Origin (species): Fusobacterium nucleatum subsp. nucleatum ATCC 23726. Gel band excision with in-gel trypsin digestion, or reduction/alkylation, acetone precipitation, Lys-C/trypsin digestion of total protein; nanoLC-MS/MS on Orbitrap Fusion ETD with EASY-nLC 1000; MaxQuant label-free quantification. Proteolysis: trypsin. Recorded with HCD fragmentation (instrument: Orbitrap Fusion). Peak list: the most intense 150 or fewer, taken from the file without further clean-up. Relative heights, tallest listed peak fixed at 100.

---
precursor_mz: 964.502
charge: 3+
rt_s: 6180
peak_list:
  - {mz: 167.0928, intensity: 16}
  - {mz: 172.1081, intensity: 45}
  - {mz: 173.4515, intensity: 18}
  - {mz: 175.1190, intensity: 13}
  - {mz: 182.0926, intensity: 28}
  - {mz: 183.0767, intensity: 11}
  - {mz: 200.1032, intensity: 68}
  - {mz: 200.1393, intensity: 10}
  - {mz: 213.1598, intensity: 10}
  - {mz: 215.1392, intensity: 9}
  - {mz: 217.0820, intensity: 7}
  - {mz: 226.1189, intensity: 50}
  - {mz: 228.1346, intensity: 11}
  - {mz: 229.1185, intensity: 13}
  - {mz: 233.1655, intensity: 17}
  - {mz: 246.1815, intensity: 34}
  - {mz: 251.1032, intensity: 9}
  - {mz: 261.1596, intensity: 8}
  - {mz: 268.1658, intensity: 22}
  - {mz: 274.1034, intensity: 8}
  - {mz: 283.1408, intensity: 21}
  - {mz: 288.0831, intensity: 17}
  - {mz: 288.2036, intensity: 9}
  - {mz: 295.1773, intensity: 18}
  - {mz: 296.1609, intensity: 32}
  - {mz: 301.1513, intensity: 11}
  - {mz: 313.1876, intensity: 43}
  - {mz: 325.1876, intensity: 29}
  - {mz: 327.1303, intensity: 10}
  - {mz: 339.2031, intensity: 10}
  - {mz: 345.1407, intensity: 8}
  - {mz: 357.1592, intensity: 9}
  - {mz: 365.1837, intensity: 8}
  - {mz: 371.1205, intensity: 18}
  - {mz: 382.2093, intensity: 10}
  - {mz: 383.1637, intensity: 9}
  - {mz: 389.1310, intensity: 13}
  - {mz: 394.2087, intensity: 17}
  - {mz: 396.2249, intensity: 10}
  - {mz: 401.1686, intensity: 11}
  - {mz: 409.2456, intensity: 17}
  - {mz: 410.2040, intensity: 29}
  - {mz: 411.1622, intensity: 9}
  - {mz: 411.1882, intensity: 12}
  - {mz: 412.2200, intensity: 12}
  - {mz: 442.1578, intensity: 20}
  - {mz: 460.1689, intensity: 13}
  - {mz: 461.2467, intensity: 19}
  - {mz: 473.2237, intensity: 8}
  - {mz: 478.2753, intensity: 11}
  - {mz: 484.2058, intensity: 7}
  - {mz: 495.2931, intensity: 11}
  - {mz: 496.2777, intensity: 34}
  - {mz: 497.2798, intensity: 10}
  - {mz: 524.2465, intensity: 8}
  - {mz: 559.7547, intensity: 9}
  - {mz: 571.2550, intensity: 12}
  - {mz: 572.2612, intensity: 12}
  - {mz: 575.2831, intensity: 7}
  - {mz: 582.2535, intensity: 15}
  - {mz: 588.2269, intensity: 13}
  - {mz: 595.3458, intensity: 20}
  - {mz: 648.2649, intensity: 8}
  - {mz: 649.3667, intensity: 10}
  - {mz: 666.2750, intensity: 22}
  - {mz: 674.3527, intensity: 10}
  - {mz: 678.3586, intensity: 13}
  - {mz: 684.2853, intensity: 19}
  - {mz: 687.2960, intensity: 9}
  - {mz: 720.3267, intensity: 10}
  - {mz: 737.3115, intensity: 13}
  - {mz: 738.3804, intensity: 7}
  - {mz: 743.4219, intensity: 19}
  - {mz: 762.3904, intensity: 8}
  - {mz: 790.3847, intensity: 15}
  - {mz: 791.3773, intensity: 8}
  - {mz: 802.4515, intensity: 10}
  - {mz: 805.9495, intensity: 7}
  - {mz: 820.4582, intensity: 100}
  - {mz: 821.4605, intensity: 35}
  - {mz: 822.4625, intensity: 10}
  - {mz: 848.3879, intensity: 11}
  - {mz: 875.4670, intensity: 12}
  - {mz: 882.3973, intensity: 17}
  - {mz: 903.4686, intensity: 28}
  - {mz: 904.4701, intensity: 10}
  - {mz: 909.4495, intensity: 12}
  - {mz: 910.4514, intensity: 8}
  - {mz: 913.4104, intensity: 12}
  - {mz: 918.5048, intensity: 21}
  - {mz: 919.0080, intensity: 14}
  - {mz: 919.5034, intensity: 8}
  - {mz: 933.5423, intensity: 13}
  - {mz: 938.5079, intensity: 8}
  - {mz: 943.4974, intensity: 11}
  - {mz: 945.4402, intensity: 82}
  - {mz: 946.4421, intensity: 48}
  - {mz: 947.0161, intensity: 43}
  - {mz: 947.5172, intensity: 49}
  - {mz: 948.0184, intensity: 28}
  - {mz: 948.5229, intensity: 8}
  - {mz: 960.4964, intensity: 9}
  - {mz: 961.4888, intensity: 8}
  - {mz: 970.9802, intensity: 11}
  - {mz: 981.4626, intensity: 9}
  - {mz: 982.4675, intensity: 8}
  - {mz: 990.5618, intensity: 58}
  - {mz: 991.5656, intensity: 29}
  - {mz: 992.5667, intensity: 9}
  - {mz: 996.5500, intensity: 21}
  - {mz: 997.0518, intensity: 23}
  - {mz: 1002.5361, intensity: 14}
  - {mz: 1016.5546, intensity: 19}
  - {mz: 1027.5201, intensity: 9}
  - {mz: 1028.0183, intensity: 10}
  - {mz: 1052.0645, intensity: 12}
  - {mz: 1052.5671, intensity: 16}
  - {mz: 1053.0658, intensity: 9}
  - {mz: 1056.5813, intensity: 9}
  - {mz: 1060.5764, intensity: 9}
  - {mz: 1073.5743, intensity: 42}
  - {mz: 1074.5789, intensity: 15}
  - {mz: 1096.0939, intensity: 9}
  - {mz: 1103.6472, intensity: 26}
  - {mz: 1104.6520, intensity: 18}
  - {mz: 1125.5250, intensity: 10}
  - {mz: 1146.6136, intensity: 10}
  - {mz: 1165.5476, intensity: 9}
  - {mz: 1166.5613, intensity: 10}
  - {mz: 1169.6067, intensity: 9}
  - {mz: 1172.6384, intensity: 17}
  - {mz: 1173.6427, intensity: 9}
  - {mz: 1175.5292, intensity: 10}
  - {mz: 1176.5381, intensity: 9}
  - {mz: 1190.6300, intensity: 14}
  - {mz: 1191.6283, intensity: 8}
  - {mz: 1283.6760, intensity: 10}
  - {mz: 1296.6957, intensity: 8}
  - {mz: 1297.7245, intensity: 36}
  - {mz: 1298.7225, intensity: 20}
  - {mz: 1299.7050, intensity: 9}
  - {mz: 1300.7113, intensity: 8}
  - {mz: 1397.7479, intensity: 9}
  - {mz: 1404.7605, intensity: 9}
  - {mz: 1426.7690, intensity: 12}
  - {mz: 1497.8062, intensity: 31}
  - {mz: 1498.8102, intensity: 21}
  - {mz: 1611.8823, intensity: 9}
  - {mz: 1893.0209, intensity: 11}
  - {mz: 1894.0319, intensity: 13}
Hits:
1) QAIDGDTAQVGPQIAEH(cam)LGLPQVSYVK: good
Molecular formula: C127H203N35O42
Calculated monoisotopic mass: 2890.4825 Da
Intensity explained: 62%
Bond coverage: 20 of 26
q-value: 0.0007
Organism: Fusobacterium nucleatum
Ion assignments: 172.11 a2, 182.09 b2-18, 183.08 b2-17, 200.10 b2, 200.14 internal QV-28, 217.08 internal DT, 226.12 internal PQ, 228.13 internal QV, 229.12 internal ID, 246.18 y2, 251.10 internal SY, 268.17 internal GLP, 274.10 internal GDT, 283.14 internal GPQ, 288.08 internal DGD, 295.18 b3-18, 296.16 b3-17, 301.15 internal TAQ, 313.19 b3, 325.19 internal PQV, 339.20 internal PQI, 345.14 internal GDTA, 382.21 internal QVGP, 389.13 internal DGDT, 396.22 internal GPQI, 401.17 internal IDGD, 409.25 y3, 410.20 b4-18, 411.19 b4-17, 412.22 internal PQVS, 478.28 internal H(cam)LGL, 496.28 y4, 497.28 y4 13C, 575.28 internal PQVSY, 582.25 b6-18, 595.35 y5, 649.37 y11^2, 674.35 internal PQVSYV, 684.29 b7-17, 802.45 y7-18, 805.95 y14^2, 820.46 y7, 821.46 y7 13C, 822.46 y7 13C2, 882.40 b9-18, 918.50 y16^2, 919.01 y16^2 13C, 919.50 y16^2 13C2, 933.54 y8, 938.51 y17-17^2, 947.02 y17^2, 947.52 y17^2 13C, 948.02 y17^2 13C2, 948.52 y17^2 13C3, 970.98 b19-18^2, 981.46 b10-18, 982.47 b10-18 13C, 990.56 y9, 991.57 y9 13C, 992.57 y9 13C2, 996.55 y18^2, 997.05 y18^2 13C, 1027.52 b20-18^2, 1028.02 b20-18^2 13C, 1052.06 y19-17^2, 1052.57 y19-17^2 13C, 1053.07 y19-17^2 13C2, 1060.58 y19^2, 1096.09 y20^2, 1103.65 y10, 1104.65 y10 13C, 1146.61 y21^2, 1297.72 y11, 1298.72 y11 13C, 1426.77 y12, 1497.81 y13, 1498.81 y13 13C, 1893.02 y17, 1894.03 y17 13C